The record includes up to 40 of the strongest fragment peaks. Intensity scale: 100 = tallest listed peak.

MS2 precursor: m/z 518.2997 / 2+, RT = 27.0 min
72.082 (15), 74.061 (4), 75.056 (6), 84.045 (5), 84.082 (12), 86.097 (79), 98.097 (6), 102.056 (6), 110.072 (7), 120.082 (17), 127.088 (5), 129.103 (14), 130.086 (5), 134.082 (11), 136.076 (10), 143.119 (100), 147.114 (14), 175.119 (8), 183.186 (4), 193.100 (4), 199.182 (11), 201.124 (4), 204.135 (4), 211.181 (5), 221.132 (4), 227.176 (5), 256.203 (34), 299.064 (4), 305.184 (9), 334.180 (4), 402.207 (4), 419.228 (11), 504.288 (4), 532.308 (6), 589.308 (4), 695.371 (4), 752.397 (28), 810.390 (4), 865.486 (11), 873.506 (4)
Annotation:
mz,ion
147.114,y1 +K
204.135,y2 +G
305.184,y3 +T
419.228,y4 +N
532.308,y5 +I
695.371,y6 +Y
752.397,y7 +G
865.486,y8 +L
504.288,b4
129.103,y1-H2O
130.086,y1-NH3
402.207,y4-NH3
143.119,a1
256.203,a2
334.180,int. LGY
74.061,T immonium
84.082,K-NH3 immonium
86.097,L/I immonium
136.076,Y immonium
Interpretation: [+57.0215]-ILGYINTGK, strong
Chemical formula: C47H78N12O14
Mass error: +8.5 ppm
Bond coverage: 8 of 8
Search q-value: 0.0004
From protein: Aldehyde dehydrogenase, mitochondrial (ALDH2, P05091)
Organism: Homo sapiens
Observed mass: 1034.585 Da

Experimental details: Sample: Homo sapiens. Protease for the digest: trypsin. MS/MS on Q Exactive HF, fragmentation by HCD.